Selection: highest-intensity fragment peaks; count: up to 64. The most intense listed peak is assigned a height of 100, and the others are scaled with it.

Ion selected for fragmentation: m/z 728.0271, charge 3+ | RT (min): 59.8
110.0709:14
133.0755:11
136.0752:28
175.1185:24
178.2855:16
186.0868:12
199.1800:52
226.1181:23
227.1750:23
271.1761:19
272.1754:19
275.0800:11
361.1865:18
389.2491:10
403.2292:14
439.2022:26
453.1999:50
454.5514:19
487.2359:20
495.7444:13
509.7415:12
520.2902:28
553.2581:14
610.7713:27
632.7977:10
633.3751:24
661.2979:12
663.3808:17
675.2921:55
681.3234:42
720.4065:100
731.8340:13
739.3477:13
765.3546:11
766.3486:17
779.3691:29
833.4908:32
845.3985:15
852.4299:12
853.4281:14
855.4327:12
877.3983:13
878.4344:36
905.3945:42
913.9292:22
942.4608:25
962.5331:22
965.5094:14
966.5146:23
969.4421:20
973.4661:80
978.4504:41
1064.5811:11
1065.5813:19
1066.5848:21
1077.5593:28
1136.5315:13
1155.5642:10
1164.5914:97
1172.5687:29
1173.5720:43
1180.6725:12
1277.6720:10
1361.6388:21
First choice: LIEHC[Carbamidomethyl]DHISDEISIMTLR
Reliability: 99%
Elemental formula: C92H152N26O31S2 | Calculated monoisotopic mass: 2181.0558 Da | Error: +1.7 ppm | Explained intensity: 52% | Bonds covered: 13 of 17 | Residues the ladder does not order: C5-H7, T16-L17
Annotated peaks: y6 720.4065, y10 1164.5914, b11++ 675.2921, a2 199.1800, b7++ 453.1999, b7 905.3945, y16++ 978.4504, y7 833.4908, y9 1077.5593, y4 520.2902, b10++ 610.7713, y1 175.1185, y5 633.3751, b2 227.1750, y15++ 913.9292, y8 962.5331, y16-H2O++ 969.4421, y2-NH3 271.1761, b13-H2O++ 766.3486, y14++ 845.3985, b9++ 553.2581, imm(H) 110.0709, a7 877.3983, b12++ 731.8340, b8++ 509.7415, y11 1277.6720, y3 389.2491

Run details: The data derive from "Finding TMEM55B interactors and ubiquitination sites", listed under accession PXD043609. The sample analysed here came from Homo sapiens. Recorded for this sample: strain: U2OS; material: cells; genotype: overexpression of TMEM55B-GFP; extract: GFP immunoprecipitation, gel bands. The proteins underwent trypsin digestion. The measurements used Orbitrap Fusion Lumos as the mass spectrometer and HCD for fragmentation.